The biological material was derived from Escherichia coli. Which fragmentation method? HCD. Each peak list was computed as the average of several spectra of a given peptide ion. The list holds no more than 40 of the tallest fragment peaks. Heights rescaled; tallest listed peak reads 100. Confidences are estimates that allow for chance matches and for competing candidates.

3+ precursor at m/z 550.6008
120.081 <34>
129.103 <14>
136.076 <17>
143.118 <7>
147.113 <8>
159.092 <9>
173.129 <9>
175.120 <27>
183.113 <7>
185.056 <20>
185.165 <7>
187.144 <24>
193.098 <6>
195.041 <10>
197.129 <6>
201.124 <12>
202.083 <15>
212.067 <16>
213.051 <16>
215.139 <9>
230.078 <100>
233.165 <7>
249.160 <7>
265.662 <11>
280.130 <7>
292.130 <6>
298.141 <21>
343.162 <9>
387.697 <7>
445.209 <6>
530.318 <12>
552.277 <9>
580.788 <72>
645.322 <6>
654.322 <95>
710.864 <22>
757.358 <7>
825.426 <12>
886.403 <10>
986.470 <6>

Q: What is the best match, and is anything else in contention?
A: DNIFGSIEEDAQRR
How sure: confident

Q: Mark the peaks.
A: Imm-F 120.08; SI-CO internal 173.13; y1 175.12; SI-H2O internal 183.11; SI internal 201.12; a2 202.08; b2-H2O 212.07; b2-NH3 213.05; b2 230.08; y4²⁺ 265.66; FGS internal 292.13; b3 343.16; y6²⁺ 387.70; y4 530.32; y9²⁺ 552.28; y10²⁺ 580.79; y11²⁺ 654.32; y12²⁺ 710.86; y6-NH3 757.36; y7-NH3 886.40

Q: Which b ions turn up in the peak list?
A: b2 and b3.

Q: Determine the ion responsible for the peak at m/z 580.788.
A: For m/z 580.788, the assignment is y10²⁺: the last 10 residues (GSIEEDAQRR), charge 2+.